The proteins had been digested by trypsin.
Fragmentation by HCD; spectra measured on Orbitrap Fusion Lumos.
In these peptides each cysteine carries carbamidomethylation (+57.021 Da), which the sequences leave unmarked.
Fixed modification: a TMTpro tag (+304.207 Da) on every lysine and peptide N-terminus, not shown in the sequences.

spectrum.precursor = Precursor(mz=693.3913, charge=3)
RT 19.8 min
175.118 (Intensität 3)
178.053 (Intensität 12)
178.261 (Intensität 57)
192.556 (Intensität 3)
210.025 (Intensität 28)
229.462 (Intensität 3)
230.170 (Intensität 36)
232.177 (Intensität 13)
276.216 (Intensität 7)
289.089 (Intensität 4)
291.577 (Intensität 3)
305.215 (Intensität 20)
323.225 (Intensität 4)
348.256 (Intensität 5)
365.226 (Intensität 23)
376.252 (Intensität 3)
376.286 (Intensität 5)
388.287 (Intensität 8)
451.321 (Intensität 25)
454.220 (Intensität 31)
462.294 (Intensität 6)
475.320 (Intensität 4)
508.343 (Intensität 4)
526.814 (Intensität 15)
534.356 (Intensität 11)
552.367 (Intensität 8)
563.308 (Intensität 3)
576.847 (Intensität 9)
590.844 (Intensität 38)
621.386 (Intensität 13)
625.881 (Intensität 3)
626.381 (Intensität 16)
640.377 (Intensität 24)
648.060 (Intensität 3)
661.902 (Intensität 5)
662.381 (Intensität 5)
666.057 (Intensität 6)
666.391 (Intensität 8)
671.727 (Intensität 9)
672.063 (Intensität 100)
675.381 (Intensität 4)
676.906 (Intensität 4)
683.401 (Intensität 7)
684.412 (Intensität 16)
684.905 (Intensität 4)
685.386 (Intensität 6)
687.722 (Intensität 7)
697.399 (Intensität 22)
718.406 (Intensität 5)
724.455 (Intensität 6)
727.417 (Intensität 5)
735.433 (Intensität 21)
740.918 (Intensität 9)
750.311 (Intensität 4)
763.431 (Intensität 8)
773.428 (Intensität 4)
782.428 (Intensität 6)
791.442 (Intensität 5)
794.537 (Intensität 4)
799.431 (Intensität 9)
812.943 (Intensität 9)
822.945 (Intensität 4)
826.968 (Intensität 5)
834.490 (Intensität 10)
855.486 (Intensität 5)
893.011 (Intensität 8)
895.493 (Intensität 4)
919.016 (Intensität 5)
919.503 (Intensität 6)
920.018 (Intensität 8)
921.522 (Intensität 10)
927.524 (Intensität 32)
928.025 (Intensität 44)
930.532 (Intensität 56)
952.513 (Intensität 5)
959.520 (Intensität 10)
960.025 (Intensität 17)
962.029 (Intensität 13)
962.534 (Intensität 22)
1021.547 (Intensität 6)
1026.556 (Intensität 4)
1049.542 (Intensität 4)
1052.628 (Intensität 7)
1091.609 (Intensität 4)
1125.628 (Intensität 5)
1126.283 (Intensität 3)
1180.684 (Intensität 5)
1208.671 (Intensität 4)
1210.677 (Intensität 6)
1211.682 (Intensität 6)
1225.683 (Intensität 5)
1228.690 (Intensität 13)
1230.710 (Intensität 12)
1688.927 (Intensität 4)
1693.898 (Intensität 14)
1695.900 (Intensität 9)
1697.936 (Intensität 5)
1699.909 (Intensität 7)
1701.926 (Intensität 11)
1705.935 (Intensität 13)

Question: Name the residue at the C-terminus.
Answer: Lysine (K).

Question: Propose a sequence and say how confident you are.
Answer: GKEEQVNSM(+15.99)K (90%)

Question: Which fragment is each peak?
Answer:
mz,ion
451.32,y1
685.39,y3
799.43,y4
1026.56,y6
794.54,b2
462.29,b3++
1052.63,b4
526.81,b4++
1180.68,b5
590.84,b5++
640.38,b6++
697.40,b7++
740.92,b8++
534.36,y2-CH4SO
621.39,y3-CH4SO
735.43,y4-CH4SO
1699.91,y9-NH3
672.06,p-CH4SO+++
687.72,p-NH3+++
305.22,tag ion

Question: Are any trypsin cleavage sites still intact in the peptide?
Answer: Missed after K2; count 1.